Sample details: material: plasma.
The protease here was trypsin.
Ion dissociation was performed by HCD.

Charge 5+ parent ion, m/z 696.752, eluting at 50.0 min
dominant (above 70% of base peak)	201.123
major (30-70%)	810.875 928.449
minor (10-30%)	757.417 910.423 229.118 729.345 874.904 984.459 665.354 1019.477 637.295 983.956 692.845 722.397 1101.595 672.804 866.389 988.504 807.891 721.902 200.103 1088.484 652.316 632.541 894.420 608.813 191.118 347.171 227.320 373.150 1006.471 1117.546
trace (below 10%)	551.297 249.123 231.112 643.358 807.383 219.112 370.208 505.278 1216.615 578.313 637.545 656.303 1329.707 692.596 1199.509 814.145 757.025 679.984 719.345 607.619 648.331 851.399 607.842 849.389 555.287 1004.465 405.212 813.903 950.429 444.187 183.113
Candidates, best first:
* DLGEENFKALVLIAFAQYLQQC(cam)PFEDH(cam)VK [55%]
* DLGEENFKALVLIAFAQYLQQC(cam)PFED(cam)HVK [10%]
* DLGEENFKALVLIAFAQYLQQC(cam)PFEDHVK(cam) [5%]
* something else [30%]
These differ only in where the modification sits.
Neutral mass: 3478.724 Da
Peak labels (top candidate):
191.118,int. AF-CO
200.103,int. AQ
201.123,a2
219.112,int. AF
229.118,b2
347.171,int. FAQ
370.208,int. LQQ
405.212,int. QYL
555.287,y4
608.813,b11(2+)
656.303,y15(3+)
665.354,b12(2+)
672.804,y10(2+)
679.984,y16(3+)
721.902,b13(2+)
722.397,b13(2+) iso1
729.345,y11(2+)
757.417,b14(2+)
810.875,y12(2+)
866.389,y13-NH3(2+)
874.904,y13(2+)
910.423,y14(2+)
928.449,y7
983.956,y15(2+)
984.459,y15(2+) iso1
1004.465,b9
1019.477,y16(2+)
1088.484,y8
1117.546,b10
1199.509,y9-NH3
1216.615,b11
1329.707,b12